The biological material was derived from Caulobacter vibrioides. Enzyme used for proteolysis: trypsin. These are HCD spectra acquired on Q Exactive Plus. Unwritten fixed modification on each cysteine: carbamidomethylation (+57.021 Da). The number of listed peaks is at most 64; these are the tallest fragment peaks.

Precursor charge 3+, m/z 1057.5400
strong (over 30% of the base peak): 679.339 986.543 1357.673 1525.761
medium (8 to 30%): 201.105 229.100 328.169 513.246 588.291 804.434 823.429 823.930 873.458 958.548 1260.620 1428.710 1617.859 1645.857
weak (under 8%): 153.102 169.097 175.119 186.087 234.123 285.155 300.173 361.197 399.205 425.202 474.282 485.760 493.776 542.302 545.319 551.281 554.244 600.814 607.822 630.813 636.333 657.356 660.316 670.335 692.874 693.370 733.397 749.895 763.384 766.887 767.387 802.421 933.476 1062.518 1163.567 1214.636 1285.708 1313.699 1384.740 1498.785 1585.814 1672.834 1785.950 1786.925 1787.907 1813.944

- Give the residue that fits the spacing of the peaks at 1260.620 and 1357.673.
  Delta = 97.053; match: proline (P) (residue mass 97.053).

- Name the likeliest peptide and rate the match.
  RKGMDTLALPMVANFPAPPTEEASTAIWR
Probability correct: 0.99

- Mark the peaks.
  {"y(1)": 175.119, "y(2)": 361.197, "y(3)": 474.282, "y(4)": 545.319, "y(6)": 733.397, "y(7)": 804.434, "y(8)": 933.476, "y(9)": 1062.518, "y(10)": 1163.567, "y(11)": 1260.620, "y(11)(2+)": 630.813, "y(12)": 1357.673, "y(12)(2+)": 679.339, "y(13)": 1428.710, "y(14)": 1525.761, "y(14)(2+)": 763.384, "y(15)": 1672.834, "b(5)": 588.291, "b(7)": 802.421, "b(8)": 873.458, "b(9)": 986.543, "b(9)(2+)": 493.776, "b(10)(2+)": 542.302, "b(11)": 1214.636, "b(11)(2+)": 607.822, "b(12)": 1313.699, "b(12)(2+)": 657.356, "b(13)": 1384.740, "b(13)(2+)": 692.874, "b(14)": 1498.785, "b(14)(2+)": 749.895, "b(15)": 1645.857, "b(15)(2+)": 823.429, "b(17)": 1813.944, "y(12)-H2O(2+)": 670.335, "a(9)": 958.548, "a(12)": 1285.708, "a(15)": 1617.859, "a(17)": 1785.950, "precursor(2+)": 1585.814, "int. PA": 169.097, "int. AN": 186.087, "int. PM-CO": 201.105, "int. PM": 229.100, "int. VAN": 285.155, "int. PMV": 328.169, "int. PMVA": 399.205, "int. PPTE": 425.202, "int. PMVAN": 513.246, "int. PPTEE": 554.244, "int. PMVANF": 660.316, "b(13)(2+) iso1": 693.370, "b(15)(2+) iso1": 823.930}

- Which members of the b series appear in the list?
  b5, b7, b8, b9, b10, b11, b12, b13, b14, b15 and b17.

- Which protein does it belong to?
  Soluble lytic murein transglycosylase SdpA (sdpA, A0A0H3C7P1), residues 277 to 305.